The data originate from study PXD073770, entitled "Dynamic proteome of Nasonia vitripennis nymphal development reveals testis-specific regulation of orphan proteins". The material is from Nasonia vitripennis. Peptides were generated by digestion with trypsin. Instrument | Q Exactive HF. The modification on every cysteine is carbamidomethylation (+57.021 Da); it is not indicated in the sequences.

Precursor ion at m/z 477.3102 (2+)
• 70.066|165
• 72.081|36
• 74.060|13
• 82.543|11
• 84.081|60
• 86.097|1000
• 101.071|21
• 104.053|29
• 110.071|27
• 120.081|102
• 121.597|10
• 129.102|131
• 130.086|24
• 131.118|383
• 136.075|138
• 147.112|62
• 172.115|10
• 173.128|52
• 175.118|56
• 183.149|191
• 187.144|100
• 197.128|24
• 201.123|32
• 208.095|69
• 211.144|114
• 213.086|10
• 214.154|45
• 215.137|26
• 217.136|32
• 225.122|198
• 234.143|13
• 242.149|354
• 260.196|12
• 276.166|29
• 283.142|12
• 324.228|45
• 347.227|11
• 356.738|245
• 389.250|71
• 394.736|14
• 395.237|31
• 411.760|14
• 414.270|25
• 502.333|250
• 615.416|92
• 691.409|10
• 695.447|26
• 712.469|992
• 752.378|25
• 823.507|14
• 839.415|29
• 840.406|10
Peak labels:
86.097  imm L/I
712.469  y6
242.149  b2
502.333  y4
356.738  y6++
225.122  b2-NH3
183.149  int PI-CO
70.066  imm P
211.144  int PI
187.144  int IT-CO
615.416  y5
389.250  y3
175.118  y1
214.154  a2
324.228  int PII
276.166  y2
695.447  y6-NH3
215.137  int IT
197.128  int IT-H2O
101.071  imm Q
411.760  y7-H2O++
823.507  y7-NH3
74.060  imm T
Peptide: LQPIIITR - 0.99
Modifications: none
Precursor mass error: -1.2 ppm
Explained intensity: 74%
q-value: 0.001
Protein: Immunoglobulin-binding protein 1 (100123895, A0A7M7G8Z2)
Residues: 256-263
Protein's organism: Nasonia vitripennis
Residues the ladder does not order: L1-Q2